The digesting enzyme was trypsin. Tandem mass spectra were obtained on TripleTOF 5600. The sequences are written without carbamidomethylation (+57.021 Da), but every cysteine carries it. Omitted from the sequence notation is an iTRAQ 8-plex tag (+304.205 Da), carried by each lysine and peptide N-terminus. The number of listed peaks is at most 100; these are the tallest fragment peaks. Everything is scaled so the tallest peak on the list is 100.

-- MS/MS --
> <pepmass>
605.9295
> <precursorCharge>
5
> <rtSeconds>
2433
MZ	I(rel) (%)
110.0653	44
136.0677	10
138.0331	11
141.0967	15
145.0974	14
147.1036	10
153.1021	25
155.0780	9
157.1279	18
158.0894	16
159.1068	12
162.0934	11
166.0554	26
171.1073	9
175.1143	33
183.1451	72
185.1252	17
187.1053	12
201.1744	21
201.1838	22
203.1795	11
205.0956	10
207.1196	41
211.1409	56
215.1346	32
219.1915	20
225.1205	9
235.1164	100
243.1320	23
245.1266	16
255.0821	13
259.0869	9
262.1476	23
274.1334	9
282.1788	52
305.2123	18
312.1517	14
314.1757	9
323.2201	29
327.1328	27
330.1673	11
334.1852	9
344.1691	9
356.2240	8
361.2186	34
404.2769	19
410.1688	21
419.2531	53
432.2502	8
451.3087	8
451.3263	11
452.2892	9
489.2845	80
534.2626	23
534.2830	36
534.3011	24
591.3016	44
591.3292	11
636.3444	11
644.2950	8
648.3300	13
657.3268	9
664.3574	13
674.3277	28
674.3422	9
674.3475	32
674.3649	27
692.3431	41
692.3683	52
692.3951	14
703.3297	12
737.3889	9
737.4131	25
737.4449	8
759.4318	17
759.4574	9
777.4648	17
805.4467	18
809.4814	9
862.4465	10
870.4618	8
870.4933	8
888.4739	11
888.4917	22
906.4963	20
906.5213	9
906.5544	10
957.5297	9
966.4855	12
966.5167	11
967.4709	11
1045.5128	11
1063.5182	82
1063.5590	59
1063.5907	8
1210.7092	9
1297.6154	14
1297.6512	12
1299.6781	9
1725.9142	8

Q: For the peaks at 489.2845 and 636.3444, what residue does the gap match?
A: They sit 147.0599 apart, and that matches phenylalanine (F) (residue mass 147.0684).

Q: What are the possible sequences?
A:
1. NDGTLTPLAIELSVPHPGGDTFGAVSR	secure

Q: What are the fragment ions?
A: 1063.5182 -> y11, 489.2845 -> y5, 419.2531 -> b1, 282.1788 -> internal PLA, 591.3016 -> b3, 692.3431 -> b4, 534.2830 -> b2, 361.2186 -> y3, 262.1476 -> y2, 906.4963 -> b6, 805.4467 -> b5, 305.2123 -> whole tag, 245.1266 -> y2-NH3, 158.0894 -> y1-NH3, 312.1517 -> internal ELS-H2O, 1297.6154 -> y13, 664.3574 -> a4, 1297.6512 -> b23++, 888.4739 -> b6-H2O, 1045.5128 -> y11-H2O, 330.1673 -> internal ELS, 636.3444 -> y6, 334.1852 -> internal VPH, 674.3422 -> b4-H2O, 737.3889 -> y7, 432.2502 -> y4

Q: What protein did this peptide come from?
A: Lipoxygenase (Ahy_A09g045487, A0A445BMH5), residues 468 to 494; it is shared, with other genes numbering 4.

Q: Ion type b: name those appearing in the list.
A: b1, b2, b3, b4, b5, b6 and b23.